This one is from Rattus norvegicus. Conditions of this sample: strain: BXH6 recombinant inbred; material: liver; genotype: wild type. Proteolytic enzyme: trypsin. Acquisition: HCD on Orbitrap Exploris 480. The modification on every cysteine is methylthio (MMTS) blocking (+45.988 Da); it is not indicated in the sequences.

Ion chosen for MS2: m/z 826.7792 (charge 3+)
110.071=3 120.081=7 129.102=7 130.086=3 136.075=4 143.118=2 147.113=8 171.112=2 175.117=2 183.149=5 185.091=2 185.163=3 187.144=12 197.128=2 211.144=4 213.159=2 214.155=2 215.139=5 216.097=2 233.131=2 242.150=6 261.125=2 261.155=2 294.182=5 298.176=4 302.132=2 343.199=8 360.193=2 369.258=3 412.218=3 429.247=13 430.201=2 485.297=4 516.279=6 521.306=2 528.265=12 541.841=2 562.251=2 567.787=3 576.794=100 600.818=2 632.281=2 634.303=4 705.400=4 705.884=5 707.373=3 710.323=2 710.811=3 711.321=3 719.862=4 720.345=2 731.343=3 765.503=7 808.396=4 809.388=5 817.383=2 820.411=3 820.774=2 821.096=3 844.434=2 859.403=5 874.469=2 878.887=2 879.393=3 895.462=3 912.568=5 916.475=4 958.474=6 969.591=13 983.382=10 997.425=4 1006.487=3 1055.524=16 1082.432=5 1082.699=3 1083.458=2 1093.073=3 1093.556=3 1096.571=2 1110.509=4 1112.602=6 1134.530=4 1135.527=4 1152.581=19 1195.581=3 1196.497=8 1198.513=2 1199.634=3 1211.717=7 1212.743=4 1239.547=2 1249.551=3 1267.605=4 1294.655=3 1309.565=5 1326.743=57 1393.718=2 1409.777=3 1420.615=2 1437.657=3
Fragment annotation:
mz,ion
147.113,y1 +K
294.182,y2 +F
521.306,y4 +VQ
261.155,y4^2
707.373,y6 +GE
844.434,y7 +H
958.474,y9 +GG
1055.524,y10 +P
528.265,y10^2
1152.581,y11 +P
576.794,y11^2
1267.605,y12 +D
634.303,y12^2
213.159,b2 +VI
369.258,b3 +R
765.503,b7
912.568,b8 +F
969.591,b9 +G
485.297,b9^2
541.841,b10^2 +L
1211.717,b11 +E
1326.743,b12 +D
1093.073,b21^2
129.102,y1-H2O
130.086,y1-NH3
567.787,y11-H2O^2
185.163,a2
820.774,p-H2O^3
821.096,p-NH3^3
143.118,internal GL-CO
171.112,internal GL
183.149,internal PL-CO
211.144,internal PL
298.176,internal PLS
110.071,immonium H
120.081,immonium F
Candidates, best first:
1. VIRPLSVFGLEDPPGGHGEVQFK: 99%
Share of listed intensity explained: 59%
Bond coverage: 15 of 22
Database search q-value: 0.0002
From protein: Acyl-CoA dehydrogenase family, member 10 (Acad10, A0ABZ3NNP8)
Organism: Rattus norvegicus
Measured neutral mass: 2477.316 Da
Stretches of unproven order: V1-I2, P4-V7, G18-E19, V20-Q21